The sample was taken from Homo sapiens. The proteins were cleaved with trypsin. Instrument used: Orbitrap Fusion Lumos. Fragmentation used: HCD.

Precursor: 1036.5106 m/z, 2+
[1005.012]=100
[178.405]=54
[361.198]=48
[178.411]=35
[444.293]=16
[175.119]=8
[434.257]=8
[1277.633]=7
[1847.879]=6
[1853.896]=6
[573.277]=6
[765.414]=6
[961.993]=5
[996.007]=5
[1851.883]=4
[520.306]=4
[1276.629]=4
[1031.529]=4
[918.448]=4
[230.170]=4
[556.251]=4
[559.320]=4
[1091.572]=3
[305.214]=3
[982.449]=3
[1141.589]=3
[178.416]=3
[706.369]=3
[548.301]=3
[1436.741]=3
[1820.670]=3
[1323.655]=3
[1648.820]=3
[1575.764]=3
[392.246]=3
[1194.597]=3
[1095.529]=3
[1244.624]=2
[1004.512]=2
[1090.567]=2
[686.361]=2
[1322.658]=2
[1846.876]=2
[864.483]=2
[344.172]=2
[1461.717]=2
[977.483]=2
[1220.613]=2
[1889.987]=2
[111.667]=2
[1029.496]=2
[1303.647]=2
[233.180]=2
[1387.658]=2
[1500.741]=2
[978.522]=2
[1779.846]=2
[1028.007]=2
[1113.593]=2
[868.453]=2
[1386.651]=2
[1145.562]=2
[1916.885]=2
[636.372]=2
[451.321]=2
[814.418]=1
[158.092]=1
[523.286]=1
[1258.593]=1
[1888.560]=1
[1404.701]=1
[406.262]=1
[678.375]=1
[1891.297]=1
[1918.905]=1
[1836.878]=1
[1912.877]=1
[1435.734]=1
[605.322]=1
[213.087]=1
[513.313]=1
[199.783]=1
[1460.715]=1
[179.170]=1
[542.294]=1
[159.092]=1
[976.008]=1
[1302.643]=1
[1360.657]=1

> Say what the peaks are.
158.092 [y1-NH3]; 159.092 [imm. W]; 175.119 [y1]; 305.214 [whole tag]; 344.172 [y2-NH3]; 361.198 [y2]; 406.262 [a1]; 434.257 [b1]; 520.306 [a2]; 548.301 [b2]; 556.251 [y4-NH3]; 573.277 [y4]; 605.322 [b3]; 678.375 [a4]; 686.361 [y5]; 706.369 [b4]; 814.418 [y6]; 918.448 [b6-CH4SO]; 977.483 [y7]; 982.449 [b6]; 1004.512 [precursor-CH4SO²⁺]; 1031.529 [b7-CH4SO]; 1090.567 [y8]; 1095.529 [b7]; 1194.597 [b8-CH4SO]; 1258.593 [b8]; 1302.643 [y10-CH4SO]; 1322.658 [b9-CH4SO]; 1323.655 [b9-CH4SO M+1]; 1386.651 [b9]; 1387.658 [b9 M+1]; 1435.734 [b10-CH4SO]; 1460.715 [y12-CH4SO]

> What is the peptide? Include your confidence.
[TMTpro]-ENGTM[Oxidation]EIYQLPDWR
Reliability: 99%
Next best: none in contention

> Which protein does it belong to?
Cleavage and polyadenylation specificity factor subunit 1 (CPSF1, Q10570), residues 790 to 803.

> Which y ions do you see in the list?
y1, y2, y4, y5, y6, y7 and y8.

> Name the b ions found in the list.
b1, b2, b3, b4, b6, b7, b8 and b9.